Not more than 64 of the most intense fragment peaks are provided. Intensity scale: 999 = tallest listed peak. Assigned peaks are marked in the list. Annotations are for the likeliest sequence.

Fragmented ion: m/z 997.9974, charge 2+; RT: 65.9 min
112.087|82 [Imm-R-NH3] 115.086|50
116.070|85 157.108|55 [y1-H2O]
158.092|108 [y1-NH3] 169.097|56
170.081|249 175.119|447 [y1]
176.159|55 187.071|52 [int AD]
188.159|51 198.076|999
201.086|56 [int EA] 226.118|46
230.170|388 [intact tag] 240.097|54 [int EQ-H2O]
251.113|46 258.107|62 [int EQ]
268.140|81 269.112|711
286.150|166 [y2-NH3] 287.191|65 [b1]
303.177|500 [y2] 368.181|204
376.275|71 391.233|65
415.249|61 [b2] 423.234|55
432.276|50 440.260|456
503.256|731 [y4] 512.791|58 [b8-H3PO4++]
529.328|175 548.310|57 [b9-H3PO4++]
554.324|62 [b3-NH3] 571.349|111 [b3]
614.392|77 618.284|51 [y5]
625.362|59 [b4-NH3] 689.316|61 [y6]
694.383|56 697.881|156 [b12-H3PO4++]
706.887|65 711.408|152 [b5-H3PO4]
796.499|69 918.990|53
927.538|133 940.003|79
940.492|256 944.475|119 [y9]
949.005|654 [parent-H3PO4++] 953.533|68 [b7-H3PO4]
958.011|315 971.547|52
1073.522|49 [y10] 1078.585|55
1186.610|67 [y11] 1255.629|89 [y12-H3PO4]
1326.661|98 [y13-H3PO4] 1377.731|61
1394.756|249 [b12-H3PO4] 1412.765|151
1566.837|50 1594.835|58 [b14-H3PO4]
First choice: (+229.16)-GQRAS(+79.97)LEAAIADAEQR
Assignment confidence: 99%
PTMs: a TMT 6/10/11-plex tag on the N-terminus and phosphorylation on S5
Calculated mass: 1993.9785 Da
Explained intensity: 50%
Backbone bonds with an ion: 11 of 15
Order not shown by the fragments: A4-S5, A8-I10, A13-E14

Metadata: The sample was prepared from Homo sapiens. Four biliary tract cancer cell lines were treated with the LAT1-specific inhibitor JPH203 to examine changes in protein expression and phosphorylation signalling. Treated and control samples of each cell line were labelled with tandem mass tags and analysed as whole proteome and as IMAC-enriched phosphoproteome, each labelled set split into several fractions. Sample conditions: strain: KKU-100; material: biliary tract cancer cells; extract: IMAC phosphopeptide enrichment. The digestion used trypsin. Measurements were performed with Q Exactive as the instrument.